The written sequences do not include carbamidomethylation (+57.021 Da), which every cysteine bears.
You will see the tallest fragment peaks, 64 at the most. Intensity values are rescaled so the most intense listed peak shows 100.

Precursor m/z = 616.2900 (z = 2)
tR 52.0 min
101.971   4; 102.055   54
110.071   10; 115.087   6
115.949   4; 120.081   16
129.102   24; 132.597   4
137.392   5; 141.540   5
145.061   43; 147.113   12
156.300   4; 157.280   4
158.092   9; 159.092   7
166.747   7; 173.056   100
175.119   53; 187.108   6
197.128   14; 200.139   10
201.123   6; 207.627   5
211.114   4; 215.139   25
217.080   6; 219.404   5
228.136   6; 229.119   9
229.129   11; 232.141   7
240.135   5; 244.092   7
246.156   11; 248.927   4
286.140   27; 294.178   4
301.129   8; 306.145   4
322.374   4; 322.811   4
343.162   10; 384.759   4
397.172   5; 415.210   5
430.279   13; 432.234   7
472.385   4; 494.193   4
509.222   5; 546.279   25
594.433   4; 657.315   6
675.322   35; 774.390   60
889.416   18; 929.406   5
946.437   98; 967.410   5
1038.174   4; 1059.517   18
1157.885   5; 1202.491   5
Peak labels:
  175.12 y(1) +R
  246.16 y(2) +A
  432.23 y(3) +W
  546.28 y(4) +N
  675.32 y(5) +E
  774.39 y(6) +V
  889.42 y(7) +D
  946.44 y(8) +G
  1059.52 y(9) +I
  173.06 b(1) +(carb)-E
  286.14 b(2) +I
  343.16 b(3) +G
  158.09 y(1)-NH3
  229.13 y(2)-NH3
  415.21 y(3)-NH3
  657.32 y(5)-H2O
  929.41 y(8)-NH3
  145.06 a(1)
  201.12 int(VE-CO)
  229.12 int(VE)
  244.09 int(EN)
  301.13 int(NW)
  102.06 imm(E)
  159.09 imm(W)
Putative peptide: (carb)-EIGDVENWAR
Est. probability: 0.99
Mods: carbamylation on the N-terminus; Molecular formula: C52H78N16O19; Calculated mass: 1230.5629 Da; Precursor mass error: +2.1 ppm; Matched intensity: 69%; Bonds covered: 9 of 9; Protein: Biogenesis of lysosome-related organelles complex 1 subunit 1 (BLOC1S1, P78537); Measured neutral mass: 1230.565 Da

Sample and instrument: Taxonomy: Homo sapiens. Recorded for this sample: clinical group: histologically normal; time: adult; material: CD4+ T cells; extract: basic reversed-phase peptide fractionation; method: basic reversed-phase fractionation, LTQ Orbitrap Velos; fraction: 19. Proteins were proteolysed with trypsin. The fragments were produced by HCD.